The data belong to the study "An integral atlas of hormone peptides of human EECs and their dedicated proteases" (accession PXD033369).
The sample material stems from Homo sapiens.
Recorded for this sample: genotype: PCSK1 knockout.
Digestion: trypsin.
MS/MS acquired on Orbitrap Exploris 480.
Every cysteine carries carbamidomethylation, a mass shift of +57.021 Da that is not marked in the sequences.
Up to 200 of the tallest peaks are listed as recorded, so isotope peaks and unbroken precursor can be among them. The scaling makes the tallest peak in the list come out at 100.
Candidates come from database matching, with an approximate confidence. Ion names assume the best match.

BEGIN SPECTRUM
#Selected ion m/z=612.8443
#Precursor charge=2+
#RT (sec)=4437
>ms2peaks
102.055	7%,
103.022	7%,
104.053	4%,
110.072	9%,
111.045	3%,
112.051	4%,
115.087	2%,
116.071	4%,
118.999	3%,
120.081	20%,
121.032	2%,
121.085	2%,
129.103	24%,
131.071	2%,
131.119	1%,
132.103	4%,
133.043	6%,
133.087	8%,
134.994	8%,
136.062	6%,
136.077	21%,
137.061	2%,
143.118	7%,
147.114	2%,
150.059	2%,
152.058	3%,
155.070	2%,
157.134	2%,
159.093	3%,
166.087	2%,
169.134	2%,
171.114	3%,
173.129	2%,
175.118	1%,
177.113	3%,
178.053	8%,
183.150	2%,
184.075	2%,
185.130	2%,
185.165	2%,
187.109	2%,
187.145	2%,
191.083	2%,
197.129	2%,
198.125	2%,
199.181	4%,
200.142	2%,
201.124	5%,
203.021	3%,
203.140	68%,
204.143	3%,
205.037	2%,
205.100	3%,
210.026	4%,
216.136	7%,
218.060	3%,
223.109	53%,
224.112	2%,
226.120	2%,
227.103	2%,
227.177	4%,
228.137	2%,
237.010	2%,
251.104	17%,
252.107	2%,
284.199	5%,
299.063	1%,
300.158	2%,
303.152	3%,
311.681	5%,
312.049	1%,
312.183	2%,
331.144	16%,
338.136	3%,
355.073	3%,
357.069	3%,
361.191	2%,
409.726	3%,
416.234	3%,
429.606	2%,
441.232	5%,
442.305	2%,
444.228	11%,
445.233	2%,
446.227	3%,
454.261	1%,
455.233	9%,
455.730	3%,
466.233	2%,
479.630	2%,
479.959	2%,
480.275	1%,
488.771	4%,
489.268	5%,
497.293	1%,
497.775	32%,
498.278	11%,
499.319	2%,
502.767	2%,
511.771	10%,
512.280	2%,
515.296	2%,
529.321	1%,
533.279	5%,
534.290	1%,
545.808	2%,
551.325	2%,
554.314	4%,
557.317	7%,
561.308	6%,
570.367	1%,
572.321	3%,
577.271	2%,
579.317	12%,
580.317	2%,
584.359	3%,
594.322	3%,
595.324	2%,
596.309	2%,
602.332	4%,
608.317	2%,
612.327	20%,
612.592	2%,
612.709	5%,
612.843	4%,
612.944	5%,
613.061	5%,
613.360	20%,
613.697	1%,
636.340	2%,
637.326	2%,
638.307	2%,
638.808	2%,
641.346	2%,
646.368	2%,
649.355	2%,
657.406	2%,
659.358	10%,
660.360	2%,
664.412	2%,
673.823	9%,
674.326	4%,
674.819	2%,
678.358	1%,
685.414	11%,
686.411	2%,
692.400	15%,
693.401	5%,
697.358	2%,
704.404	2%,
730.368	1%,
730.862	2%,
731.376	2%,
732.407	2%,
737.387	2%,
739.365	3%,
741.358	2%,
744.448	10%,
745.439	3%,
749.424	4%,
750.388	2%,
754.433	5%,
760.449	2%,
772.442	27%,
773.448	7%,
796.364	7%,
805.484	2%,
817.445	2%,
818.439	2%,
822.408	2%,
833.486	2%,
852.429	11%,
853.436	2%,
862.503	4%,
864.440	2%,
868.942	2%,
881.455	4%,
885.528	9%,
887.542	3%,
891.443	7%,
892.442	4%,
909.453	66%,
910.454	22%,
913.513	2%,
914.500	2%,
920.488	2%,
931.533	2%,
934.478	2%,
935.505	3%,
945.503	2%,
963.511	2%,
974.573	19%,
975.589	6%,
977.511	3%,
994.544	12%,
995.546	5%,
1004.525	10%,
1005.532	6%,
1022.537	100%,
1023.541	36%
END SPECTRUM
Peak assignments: 203.14 -> y2 +LA | 533.28 -> y5 +CGL | 887.54 -> y8 +KLL | 974.57 -> y9 +S | 251.10 -> b2 +SY | 338.14 -> b3 +S | 466.23 -> b4 +K | 579.32 -> b5 +L | 692.40 -> b6 +L | 852.43 -> b7 +C | 909.45 -> b8 +G | 455.23 -> b8++ | 1022.54 -> b9 +L | 511.77 -> b9++ | 185.13 -> y2-H2O | 561.31 -> b5-H2O | 891.44 -> b8-H2O | 446.23 -> b8-H2O++ | 1004.53 -> b9-H2O | 502.77 -> b9-H2O++ | 223.11 -> a2 | 551.33 -> a5 | 881.46 -> a8 | 994.54 -> a9 | 143.12 -> internal GL-CO | 171.11 -> internal GL | 198.13 -> internal SK-H2O | 199.18 -> internal LL-CO | 216.14 -> internal SK | 218.06 -> internal CG | 227.18 -> internal LL | 284.20 -> internal GLL | 331.14 -> internal LCG | 442.31 -> internal SKLL | 444.23 -> internal LLCG | 133.04 -> imm(C(cam)) | 136.08 -> imm(Y) | 204.14 -> y2 M+1 | 224.11 -> a2 M+1 | 252.11 -> b2 M+1 | 445.23 -> internal LLCG M+1 | 455.73 -> b8++ M+1 | 580.32 -> b5 M+1 | 693.40 -> b6 M+1 | 853.44 -> b7 M+1 | 892.44 -> b8-H2O M+1 | 910.45 -> b8 M+1 | 995.55 -> a9 M+1 | 1005.53 -> b9-H2O M+1 | 1023.54 -> b9 M+1
Proposed peptides:
1. SYSKLLCGLLA (99%)
Molecular formula: C55H93N13O16S | Theoretical neutral mass: 1223.6584 Da | Error: +12.8 ppm | Share of listed intensity explained: 52% | Bonds covered: 8 of 10 | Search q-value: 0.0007 | Protein: Macrophage migration inhibitory factor (MIF, P14174) | Location: 75-85 | Species: Homo sapiens | Peptide ends: one end was not made by the enzyme